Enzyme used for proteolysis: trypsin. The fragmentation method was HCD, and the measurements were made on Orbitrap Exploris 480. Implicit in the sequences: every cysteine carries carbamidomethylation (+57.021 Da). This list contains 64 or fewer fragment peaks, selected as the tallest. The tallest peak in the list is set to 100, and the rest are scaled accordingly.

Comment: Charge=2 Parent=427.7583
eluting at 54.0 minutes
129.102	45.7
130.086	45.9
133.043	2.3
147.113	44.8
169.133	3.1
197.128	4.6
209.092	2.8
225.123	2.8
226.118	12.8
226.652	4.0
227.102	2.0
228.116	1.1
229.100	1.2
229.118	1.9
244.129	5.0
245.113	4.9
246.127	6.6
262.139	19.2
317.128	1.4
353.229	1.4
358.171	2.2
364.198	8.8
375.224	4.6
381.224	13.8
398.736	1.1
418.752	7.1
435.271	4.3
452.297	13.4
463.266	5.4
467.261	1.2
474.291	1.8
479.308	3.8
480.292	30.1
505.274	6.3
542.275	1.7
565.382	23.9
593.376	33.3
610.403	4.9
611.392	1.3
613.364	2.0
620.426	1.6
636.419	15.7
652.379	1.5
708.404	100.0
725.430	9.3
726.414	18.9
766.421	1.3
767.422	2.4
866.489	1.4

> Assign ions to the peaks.
147.113 is y1; 262.139 is y2; 375.224 is y3; 474.291 is y4; 225.123 is b2; 381.224 is b3; 480.292 is b4; 593.376 is b5; 708.404 is b6; 129.102 is y1-H2O; 130.086 is y1-NH3; 244.129 is y2-H2O; 245.113 is y2-NH3; 613.364 is y5-NH3; 364.198 is b3-NH3; 463.266 is b4-NH3; 197.128 is a2; 353.229 is a3; 452.297 is a4; 565.382 is a5; 418.752 is precursor-H2O++; 229.118 is int. LD

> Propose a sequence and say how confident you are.
[Gln->pyro-Glu]-QLRVLDK
Est. probability: 95%

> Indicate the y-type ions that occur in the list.
y1, y2, y3 and y4.

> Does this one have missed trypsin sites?
1 found, after R3.

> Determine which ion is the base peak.
m/z 708.404 is assigned as b6, that is, the first 6 residues (QLRVLD), charge 1+.